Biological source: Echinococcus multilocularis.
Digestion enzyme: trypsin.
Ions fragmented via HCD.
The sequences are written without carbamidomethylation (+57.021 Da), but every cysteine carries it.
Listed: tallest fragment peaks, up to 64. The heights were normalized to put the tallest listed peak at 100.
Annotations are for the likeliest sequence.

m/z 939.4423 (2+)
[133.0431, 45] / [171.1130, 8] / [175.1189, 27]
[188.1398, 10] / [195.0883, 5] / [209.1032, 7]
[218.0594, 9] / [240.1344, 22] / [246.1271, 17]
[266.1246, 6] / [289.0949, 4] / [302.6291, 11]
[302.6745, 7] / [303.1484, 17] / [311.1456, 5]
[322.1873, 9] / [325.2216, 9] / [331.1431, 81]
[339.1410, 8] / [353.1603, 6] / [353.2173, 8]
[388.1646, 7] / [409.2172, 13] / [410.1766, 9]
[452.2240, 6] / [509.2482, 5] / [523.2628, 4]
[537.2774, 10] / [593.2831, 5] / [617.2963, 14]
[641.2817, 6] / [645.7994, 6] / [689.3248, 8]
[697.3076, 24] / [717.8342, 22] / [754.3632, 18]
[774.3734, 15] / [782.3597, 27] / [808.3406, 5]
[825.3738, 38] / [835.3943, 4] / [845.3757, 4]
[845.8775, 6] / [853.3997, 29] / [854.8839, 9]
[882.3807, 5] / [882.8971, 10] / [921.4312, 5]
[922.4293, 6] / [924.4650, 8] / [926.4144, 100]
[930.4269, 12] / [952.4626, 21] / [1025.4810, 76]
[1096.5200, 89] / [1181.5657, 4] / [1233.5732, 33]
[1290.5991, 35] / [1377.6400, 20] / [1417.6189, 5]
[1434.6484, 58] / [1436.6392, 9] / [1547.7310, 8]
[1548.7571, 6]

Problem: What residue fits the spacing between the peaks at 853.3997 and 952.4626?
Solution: For a gap of 99.0629, the match is valine (V), with residue mass 99.0684.

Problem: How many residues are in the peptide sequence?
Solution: 17 residues long.

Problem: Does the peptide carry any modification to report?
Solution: None to report.

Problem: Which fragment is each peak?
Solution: y1 +R 175.1189 | y2 +F 322.1873 | y3 +S 409.2172 | y4 +Q 537.2774 | y5 +C 697.3076 | y6 +Q 825.3738 | y7 +T 926.4144 | y8 +V 1025.4810 | y9 +A 1096.5200 | y10 +H 1233.5732 | y10++ 617.2963 | y11 +G 1290.5991 | y11++ 645.7994 | y12 +S 1377.6400 | y12++ 689.3248 | y13 +G 1434.6484 | y13++ 717.8342 | y14 +I 1547.7310 | y14++ 774.3734 | y16++ +GC 882.8971 | b2 +LG 171.1130 | b3 +C 331.1431 | b8 782.3597 | b9 +A 853.3997 | b10 +V 952.4626 | b12 +TQ 1181.5657 | y6-NH3 808.3406 | y13-NH3 1417.6189 | y15-H2O++ 845.3757 | y15-NH3++ 845.8775 | b9-H2O 835.3943 | a3 303.1484 | a8 754.3632 | a10 924.4650 | p-H2O++ 930.4269 | internal-GH 195.0883 | internal-HA 209.1032 | internal-GC 218.0594 | internal-GHA 266.1246 | internal-QC 289.0949 | internal-GSGH 339.1410 | internal-GCIG 388.1646 | imm C(cam) 133.0431

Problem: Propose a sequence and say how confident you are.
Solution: LGCIGSGHAVTQCQSFR - confident

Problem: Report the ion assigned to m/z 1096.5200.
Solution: At m/z 1096.5200: y9, corresponding to the last 9 residues (AVTQCQSFR), charge 1+.